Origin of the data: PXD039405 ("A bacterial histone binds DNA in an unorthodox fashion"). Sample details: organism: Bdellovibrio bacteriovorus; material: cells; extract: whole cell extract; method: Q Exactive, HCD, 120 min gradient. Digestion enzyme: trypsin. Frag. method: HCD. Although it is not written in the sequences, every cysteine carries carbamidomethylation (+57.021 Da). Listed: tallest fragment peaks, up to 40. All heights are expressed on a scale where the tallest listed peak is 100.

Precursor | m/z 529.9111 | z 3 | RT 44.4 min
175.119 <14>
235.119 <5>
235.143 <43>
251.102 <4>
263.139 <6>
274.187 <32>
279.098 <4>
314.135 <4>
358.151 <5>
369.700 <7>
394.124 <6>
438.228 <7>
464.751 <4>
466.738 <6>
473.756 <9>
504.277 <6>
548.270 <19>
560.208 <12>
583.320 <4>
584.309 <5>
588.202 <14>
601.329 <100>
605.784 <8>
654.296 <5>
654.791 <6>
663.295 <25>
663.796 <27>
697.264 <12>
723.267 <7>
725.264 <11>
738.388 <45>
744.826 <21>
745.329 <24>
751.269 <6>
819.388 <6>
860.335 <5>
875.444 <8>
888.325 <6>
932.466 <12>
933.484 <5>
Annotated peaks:
175.119 → y1+
235.119 → internal HP
235.143 → a2+
251.102 → internal YD-CO
263.139 → b2+
274.187 → y2+
279.098 → internal YD
358.151 → internal YGH
369.700 → y6++
394.124 → internal YDD
438.228 → y7++
466.738 → y8++
504.277 → y4+
548.270 → y9++
583.320 → y5-H2O+
584.309 → y5-NH3+
601.329 → y5+
605.784 → y10++
654.296 → y11-H2O++
654.791 → y11-H2O++ 13C
663.295 → y11++
663.796 → y11++ 13C
738.388 → y6+
744.826 → y12++
745.329 → y12++ 13C
875.444 → y7+
932.466 → y8+
Best match: VYDDYGHHPTEVR [0.99]
Modifications: none; Elemental formula: C70H98N20O23; Explained intensity: 82%; Cleavages seen: 11 of 12; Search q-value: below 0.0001